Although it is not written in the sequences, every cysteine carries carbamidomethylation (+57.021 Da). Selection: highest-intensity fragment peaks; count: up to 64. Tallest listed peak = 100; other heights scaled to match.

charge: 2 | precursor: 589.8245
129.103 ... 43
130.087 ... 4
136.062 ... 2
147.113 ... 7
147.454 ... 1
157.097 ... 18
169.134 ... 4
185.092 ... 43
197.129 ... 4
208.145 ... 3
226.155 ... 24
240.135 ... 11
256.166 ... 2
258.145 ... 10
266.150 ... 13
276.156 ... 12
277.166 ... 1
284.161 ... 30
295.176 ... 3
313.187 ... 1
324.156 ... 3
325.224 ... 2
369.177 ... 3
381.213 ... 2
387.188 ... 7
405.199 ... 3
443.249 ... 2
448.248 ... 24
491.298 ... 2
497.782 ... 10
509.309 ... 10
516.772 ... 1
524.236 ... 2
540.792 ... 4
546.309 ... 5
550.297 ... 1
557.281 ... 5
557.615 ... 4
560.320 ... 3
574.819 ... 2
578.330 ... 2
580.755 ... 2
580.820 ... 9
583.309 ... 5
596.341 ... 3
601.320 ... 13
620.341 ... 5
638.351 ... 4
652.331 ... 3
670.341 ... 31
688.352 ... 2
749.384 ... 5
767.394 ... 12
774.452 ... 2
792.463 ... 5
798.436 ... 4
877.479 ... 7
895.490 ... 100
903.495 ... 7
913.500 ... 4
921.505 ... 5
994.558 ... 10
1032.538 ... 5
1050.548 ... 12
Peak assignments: [(596.341, "y5+"), (895.490, "y8+"), (448.248, "y8++"), (994.558, "y9+"), (497.782, "y9++"), (546.309, "y10++"), (185.092, "b2+"), (284.161, "b3+"), (583.309, "b6+"), (877.479, "y8-H2O+"), (266.150, "b3-H2O+"), (157.097, "a2+"), (256.166, "a3+"), (580.820, "p-H2O++"), (169.134, "internal-PV-CO"), (197.129, "internal-PV")]
Shortlist:
1. SPVEGLGRAHR (very likely)
Modifications: none
Calculated mass: 1177.6316 Da
Backbone bonds with an ion: 4 of 10
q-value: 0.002
Protein: U5 small nuclear ribonucleoprotein TSSC4 (TSSC4, Q9Y5U2)
Location: 132-142
Protein's organism: Homo sapiens
Measured neutral mass: 1177.634 Da
Order not fixed by the main ion series: E4-L6, G7-R11

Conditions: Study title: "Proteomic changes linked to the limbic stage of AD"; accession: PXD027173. Taxon: Homo sapiens. Recorded for this sample: material: brain tissue, entorhinal cortex; clinical group: Alzheimer's disease (Braak stage III-IV); extract: Fe(III)-IMAC phosphopeptide enrichment. Protein digestion was performed with trypsin. Acquisition details: instrument Q Exactive HF, fragmentation HCD.